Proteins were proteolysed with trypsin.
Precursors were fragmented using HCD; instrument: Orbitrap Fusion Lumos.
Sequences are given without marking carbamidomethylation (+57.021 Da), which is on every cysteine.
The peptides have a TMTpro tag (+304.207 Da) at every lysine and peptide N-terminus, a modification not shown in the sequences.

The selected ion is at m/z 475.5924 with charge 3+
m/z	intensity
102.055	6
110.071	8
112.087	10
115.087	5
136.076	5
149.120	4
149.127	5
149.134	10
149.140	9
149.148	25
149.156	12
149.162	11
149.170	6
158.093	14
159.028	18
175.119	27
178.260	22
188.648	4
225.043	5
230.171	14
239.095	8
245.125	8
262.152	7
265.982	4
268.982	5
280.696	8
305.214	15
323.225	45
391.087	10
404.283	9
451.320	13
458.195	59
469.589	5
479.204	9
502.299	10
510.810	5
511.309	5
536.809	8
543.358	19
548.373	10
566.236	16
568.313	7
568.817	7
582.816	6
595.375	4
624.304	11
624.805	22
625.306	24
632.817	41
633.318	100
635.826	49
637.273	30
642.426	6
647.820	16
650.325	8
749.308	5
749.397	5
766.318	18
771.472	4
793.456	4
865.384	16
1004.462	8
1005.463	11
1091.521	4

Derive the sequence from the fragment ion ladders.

The precursor at m/z 475.5924, charge 3+, has a neutral mass of 1423.755 Da.

y series (read from the C-terminus; start 19.018, water plus a proton):
y1 175.119: +156.101 = R
y2 262.152: +87.033 = S
y4 479.204: +217.052 = a gap that may be C(+57.02) + G (this step gives no order)
y5 566.236: +87.032 = S
y6 637.273: +71.037 = A
y7 766.318: +129.045 = E
y8 865.384: +99.066 = V
From the last y ion to the intact peptide (MH+): 559.38 = a gap that may be R + V, after taking off the terminal +304.21 (this step gives no order)

So far the sequence reads [gap 559.38]VEAS[gap 217.052]SR, with masses in place of the unread parts.

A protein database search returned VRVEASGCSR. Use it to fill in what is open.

559.38 Da is [+304.2071]-VR, whose residues add up to 559.377.
217.052 Da is GC[+57.0215], whose residues add up to 217.052.
Peptide mass: 1423.753 Da (calculated).

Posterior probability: 99%
Labelled peaks: 102.06 immonium E | 112.09 immonium R-NH3 | 158.09 y1-NH3 | 175.12 y1 | 245.13 y2-NH3 | 262.15 y2 | 280.70 b2^2 | 305.21 intact tag | 404.28 b1 | 469.59 prec-H2O^3 | 479.20 y4 | 502.30 b7^2 | 543.36 b2-NH3 | 566.24 y5 | 637.27 y6 | 642.43 b3-NH3 | 766.32 y7 | 771.47 b4-NH3 | 865.38 y8 | 1004.46 y9-NH3